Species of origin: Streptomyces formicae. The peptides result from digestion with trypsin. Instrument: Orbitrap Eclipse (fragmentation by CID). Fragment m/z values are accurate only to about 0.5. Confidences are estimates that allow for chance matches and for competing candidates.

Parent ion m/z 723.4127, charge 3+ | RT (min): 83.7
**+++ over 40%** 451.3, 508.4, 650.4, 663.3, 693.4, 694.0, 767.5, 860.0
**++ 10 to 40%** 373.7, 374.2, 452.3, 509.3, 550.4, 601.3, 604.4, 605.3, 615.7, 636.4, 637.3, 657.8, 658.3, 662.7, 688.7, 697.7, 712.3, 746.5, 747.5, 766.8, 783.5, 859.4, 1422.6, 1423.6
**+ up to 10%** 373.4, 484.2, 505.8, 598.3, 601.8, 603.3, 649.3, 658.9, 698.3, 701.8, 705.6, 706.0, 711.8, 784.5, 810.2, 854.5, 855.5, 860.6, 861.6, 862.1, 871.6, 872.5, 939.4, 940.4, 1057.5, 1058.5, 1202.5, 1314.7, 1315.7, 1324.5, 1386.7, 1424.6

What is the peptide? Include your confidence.
(tmtpro)-DALPGLNTDIAFQGK(tmtpro) [99%]

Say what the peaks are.
y1 at 451.3, y1 isotope at 452.3, y2 at 508.4, y2 isotope at 509.3, b9++ at 601.3, b3 at 604.4, b3 isotope at 605.3, y3 at 636.4, y3 isotope at 637.3, b10++ at 658.3, b11++ at 693.4, y10++ at 706.0, b12++ at 766.8, y4 at 783.5, y4 isotope at 784.5, y5 at 854.5, b14++ at 860.0, b6 at 871.6, b6 isotope at 872.5, b10 at 1314.7, b10 isotope at 1315.7

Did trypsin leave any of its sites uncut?
No missed cleavages.

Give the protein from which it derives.
Putative secreted protein (KY5_0950c, A0A291Q380), residues 87 to 101.

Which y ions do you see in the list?
y1, y2, y3, y4, y5 and y10.

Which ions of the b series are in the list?
b3, b6, b9, b10, b11, b12 and b14.